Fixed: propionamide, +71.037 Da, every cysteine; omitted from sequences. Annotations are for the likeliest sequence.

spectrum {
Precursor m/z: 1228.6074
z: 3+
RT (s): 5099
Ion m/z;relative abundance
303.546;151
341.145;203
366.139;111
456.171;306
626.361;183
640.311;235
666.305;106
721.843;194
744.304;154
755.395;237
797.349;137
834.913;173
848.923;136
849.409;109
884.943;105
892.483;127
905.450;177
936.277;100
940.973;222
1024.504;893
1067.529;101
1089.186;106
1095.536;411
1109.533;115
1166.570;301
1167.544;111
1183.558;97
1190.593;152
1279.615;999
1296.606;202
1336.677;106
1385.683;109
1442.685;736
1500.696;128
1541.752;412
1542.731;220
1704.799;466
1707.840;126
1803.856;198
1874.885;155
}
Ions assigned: y8 (1067.529); y10 (1279.615); y10^2 (640.311); y11 (1442.685); y11^2 (721.843); y12 (1541.752); y13 (1704.799); y14 (1803.856); y15 (1874.885); b3 (341.145); b4 (456.171); b6 (666.305); b7 (797.349); b11 (1296.606); b13 (1500.696); b15^2 (848.923); b16^2 (905.450); b17^2 (940.973)
Ranked matches:
1) DPQDPIMKEEIFGPVLAVYVYPDEEYKETLR, probability 0.90
Mods: none | Formula: C169H255N37O53S | Theoretical neutral mass: 3682.8117 Da | Matched intensity: 55% | Bond coverage: 14 of 30 | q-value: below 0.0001 | Residues whose order the peaks leave open: D1-Q3, P5-I6, K8-I11, F12-G13, P14-V15, P22-D23, E24-R31

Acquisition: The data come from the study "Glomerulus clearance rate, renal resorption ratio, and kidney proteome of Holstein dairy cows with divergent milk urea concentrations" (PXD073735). organism=Bos taurus. The proteins had been digested by trypsin. Analysis was carried out on Q Exactive HF.